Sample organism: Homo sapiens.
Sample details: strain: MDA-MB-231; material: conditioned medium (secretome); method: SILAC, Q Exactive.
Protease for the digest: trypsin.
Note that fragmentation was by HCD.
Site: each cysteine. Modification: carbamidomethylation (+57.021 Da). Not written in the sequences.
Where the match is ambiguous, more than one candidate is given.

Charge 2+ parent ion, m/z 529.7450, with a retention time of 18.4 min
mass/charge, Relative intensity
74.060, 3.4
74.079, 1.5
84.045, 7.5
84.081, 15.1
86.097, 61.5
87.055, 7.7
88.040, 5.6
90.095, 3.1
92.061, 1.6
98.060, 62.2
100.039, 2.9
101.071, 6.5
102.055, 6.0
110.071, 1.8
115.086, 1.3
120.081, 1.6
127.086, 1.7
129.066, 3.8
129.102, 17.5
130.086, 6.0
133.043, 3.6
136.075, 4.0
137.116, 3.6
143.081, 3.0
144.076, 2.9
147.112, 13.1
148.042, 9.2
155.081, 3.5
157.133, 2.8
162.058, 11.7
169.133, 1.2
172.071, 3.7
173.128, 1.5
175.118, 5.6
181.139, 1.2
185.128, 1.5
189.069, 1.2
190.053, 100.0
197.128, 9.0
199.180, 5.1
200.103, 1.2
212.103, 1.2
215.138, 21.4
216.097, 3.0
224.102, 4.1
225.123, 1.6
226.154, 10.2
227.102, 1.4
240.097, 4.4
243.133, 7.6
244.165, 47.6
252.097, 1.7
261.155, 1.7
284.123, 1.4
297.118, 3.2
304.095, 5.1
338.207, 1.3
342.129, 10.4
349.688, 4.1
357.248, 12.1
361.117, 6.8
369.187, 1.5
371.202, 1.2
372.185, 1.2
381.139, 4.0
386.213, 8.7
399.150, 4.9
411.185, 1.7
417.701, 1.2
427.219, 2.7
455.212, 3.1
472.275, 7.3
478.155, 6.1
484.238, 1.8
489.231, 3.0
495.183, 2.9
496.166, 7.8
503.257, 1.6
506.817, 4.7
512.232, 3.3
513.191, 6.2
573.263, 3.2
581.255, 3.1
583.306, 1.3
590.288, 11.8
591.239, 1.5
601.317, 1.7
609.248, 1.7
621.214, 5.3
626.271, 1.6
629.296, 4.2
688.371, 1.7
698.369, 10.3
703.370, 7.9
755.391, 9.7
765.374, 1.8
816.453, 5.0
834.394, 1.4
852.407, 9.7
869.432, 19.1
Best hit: (ac)-M(ox)NGPEDLPK
Estimated confidence: secure
Mods: acetylation on the N-terminus and oxidation on M1
Molecular formula: C44H71N11O17S
Calculated monoisotopic mass: 1057.4750 Da
Cleavages seen: 8 of 8
Protein match: Thioredoxin reductase 1, cytoplasmic (TXNRD1, Q16881)
Residues the ladder does not order: none
Explained peaks: b1 190.053, imm L/I 86.097, y2 244.165, y8 869.432, y1-18 129.102, imm K-17 84.081, y1 147.112, y3 357.248, a1 162.058, PED internal 342.129, y6 698.369, y2-18 226.154, y7 755.391, y8-17 852.407, imm N 87.055, imm E-18 84.045, y4 472.275, b3 361.117, imm E 102.055, y1-17 130.086, imm D 88.040, b2 304.095, GPED internal 399.150, b2-64 240.097, y6^2 349.688, NG internal 172.071, GP internal 155.081, b3-64 297.118, PEDL internal 455.212, NG-28 internal 144.076, y5 601.317, GP-28 internal 127.086, GPE internal 284.123, PE internal 227.102, y5-18 583.306